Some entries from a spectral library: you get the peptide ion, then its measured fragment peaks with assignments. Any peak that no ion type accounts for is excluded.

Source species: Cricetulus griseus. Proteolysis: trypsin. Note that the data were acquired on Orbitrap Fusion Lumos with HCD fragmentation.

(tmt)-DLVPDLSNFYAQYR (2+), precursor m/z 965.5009
• 345.198 | 999 "b_1"
• 458.281 | 906 "b_2"
• 230.170 | 610 "tag ion"
• 557.350 | 470 "b_3"
• 430.286 | 366 "a_2"
• 1161.570 | 267 "y_9"
• 1373.650 | 240 "y_11"
• 175.119 | 205 "y_1"
• 529.355 | 167 "a_3"
• 769.430 | 151 "b_5"
• 136.076 | 132 "Imm-Y"
• 120.081 | 130 "Imm-F"
• 213.087 | 95 "int(PD)"
• 158.092 | 74 "y_1-17"
• 326.171 | 72 "int(PDL)"
• 321.156 | 58 "y_2-17"
• 674.315 | 52 "int(PDLSNF)"
• 700.343 | 51 "y_5"
• 1084.594 | 50 "b_8 iso1"
• 1083.588 | 49 "b_8"
• 1048.487 | 47 "y_8"
ID confidence: confident

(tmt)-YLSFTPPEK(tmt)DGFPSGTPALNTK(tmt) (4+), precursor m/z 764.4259
• 591.368 | 999 "y_3"
• 230.171 | 763 "tag ion"
• 841.467 | 723 "b_5"
• 477.324 | 538 "y_2"
• 376.277 | 537 "y_1"
• 740.419 | 466 "b_4"
• 921.000 | 453 "b_12^2+"
• 704.452 | 444 "y_4"
• 593.351 | 420 "b_3"
• 872.542 | 383 "y_6"
• 169.097 | 364 "int(PA)"
• 393.235 | 320 "b_1"
• 506.319 | 279 "b_2"
• 818.955 | 278 "b_10^2+"
• 775.489 | 260 "y_5"
• 847.466 | 241 "b_11^2+"
• 141.103 | 216 "int(PA-28)"
• 574.341 | 206 "y_3-17"
• 573.357 | 176 "y_3-18"
• 823.457 | 162 "b_5-18"
• 712.424 | 150 "a_4"
• 813.473 | 150 "a_5"
• 436.774 | 145 "y_6^2+"
• 120.081 | 139 "Imm-F"
• 687.426 | 134 "y_4-17"
• 796.442 | 128 "int(PPEK(tmt)D)"
• 722.409 | 125 "b_4-18"
• 903.480 | 124 "int(PEK(tmt)DGF)"
• 1083.072 | 99 "b_16-18^2+"
• 365.240 | 99 "a_1"
ID confidence: confident

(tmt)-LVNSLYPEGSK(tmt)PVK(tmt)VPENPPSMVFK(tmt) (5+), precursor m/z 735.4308
• 523.345 | 999 "y_2"
• 230.170 | 802 "tag ion"
• 880.518 | 797 "b_18^3+"
• 376.277 | 725 "y_1"
• 643.398 | 709 "b_4"
• 756.482 | 708 "b_5"
• 136.076 | 445 "Imm-Y"
• 622.413 | 378 "y_3"
• 919.544 | 340 "b_6"
• 937.539 | 322 "y_6"
• 517.800 | 297 "y_7^2+"
• 840.486 | 259 "y_5"
• 767.139 | 245 "b_15^3+"
• 556.367 | 238 "b_3"
• 120.081 | 225 "Imm-F"
• 842.504 | 214 "b_17^3+"
• 343.255 | 208 "b_1"
• 625.388 | 195 "b_4-18"
• 753.453 | 176 "y_4"
• 1034.591 | 172 "y_7"
• 918.867 | 161 "y_19^3+"
• 442.323 | 159 "b_2"
• 728.488 | 130 "a_5"
ID confidence: confident

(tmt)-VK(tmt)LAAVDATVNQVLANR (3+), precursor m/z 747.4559
• 578.379 | 999 "b_7^2+"
• 230.170 | 525 "tag ion"
• 471.331 | 459 "b_5^2+"
• 435.812 | 450 "b_4^2+"
• 814.453 | 445 "y_7"
• 1085.606 | 386 "y_10"
• 664.421 | 356 "b_9^2+"
• 613.897 | 333 "b_8^2+"
• 1200.632 | 290 "y_11"
• 655.416 | 268 "b_9-18^2+"
• 400.294 | 268 "b_3^2+"
• 175.119 | 239 "y_1"
• 520.865 | 236 "b_6^2+"
• 913.521 | 205 "y_8"
• 572.351 | 198 "y_5"
• 473.283 | 190 "y_4"
• 1014.568 | 181 "y_9"
• 1299.702 | 145 "y_12"
• 770.976 | 142 "b_11^2+"
• 343.752 | 139 "b_2^2+"
• 329.239 | 111 "b_1"
• 1155.748 | 110 "b_7"
• 700.410 | 110 "y_6"
• 741.781 | 107 "precursor-17^3+"
• 956.562 | 106 "y_16^2+"
• 243.109 | 103 "int(NQ)"
• 301.244 | 96 "a_1"
• 360.199 | 92 "y_3"
• 1442.777 | 90 "y_14 iso1"
• 1441.777 | 90 "y_14"
ID confidence: confident

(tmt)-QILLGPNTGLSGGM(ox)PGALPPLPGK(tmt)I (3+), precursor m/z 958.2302
• 643.434 | 999 "y_4"
• 950.624 | 726 "y_7"
• 697.481 | 555 "b_4"
• 584.398 | 391 "b_3"
• 471.313 | 317 "b_2"
• 475.816 | 280 "y_7^2+"
• 754.503 | 251 "b_5"
• 226.119 | 234 "int(PGA)"
• 756.518 | 198 "y_5"
• 853.573 | 193 "y_6"
• 155.081 | 164 "int(GP)"
• 358.229 | 136 "b_1"
• 1123.667 | 132 "b_9"
• 230.170 | 117 "tag ion"
• 1066.647 | 116 "b_8"
• 965.595 | 101 "b_7"
• 308.197 | 77 "int(LPP)"
• 1437.833 | 70 "b_13"
• 1288.825 | 62 "y_11"
• 195.113 | 60 "int(PP)"
• 1236.754 | 58 "b_10"
• 546.382 | 55 "y_3"
ID confidence: confident

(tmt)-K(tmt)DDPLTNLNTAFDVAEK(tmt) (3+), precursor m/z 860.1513
• 409.244 | 999 "b_3^2+"
• 230.170 | 559 "tag ion"
• 376.276 | 385 "y_1"
• 817.482 | 373 "b_3"
• 576.355 | 345 "y_3"
• 622.360 | 302 "b_7^2+ iso1"
• 621.858 | 273 "b_7^2+"
• 675.424 | 233 "y_4"
• 790.451 | 189 "y_5"
• 505.319 | 185 "y_2"
• 937.519 | 177 "y_6"
• 351.732 | 150 "b_2^2+"
• 678.902 | 127 "b_8^2+ iso1"
• 514.313 | 113 "b_5^2+"
• 1008.556 | 107 "y_7"
• 735.923 | 104 "b_9^2+ iso1"
• 555.832 | 100 "b_6-18^2+"
• 120.081 | 95 "Imm-F"
• 702.456 | 92 "b_2"
• 678.401 | 87 "b_8^2+"
• 564.837 | 83 "b_6^2+"
• 735.422 | 81 "b_9^2+"
• 613.353 | 75 "b_7-18^2+ iso1"
• 612.853 | 71 "b_7-18^2+"
• 457.771 | 67 "b_4^2+"
• 1243.711 | 62 "b_7 iso1"
• 1242.709 | 61 "b_7"
• 1109.602 | 57 "y_8"
• 216.098 | 56 "int(TN)"
• 1027.619 | 54 "b_5"
• 660.356 | 51 "y_10-17^2+"
ID confidence: confident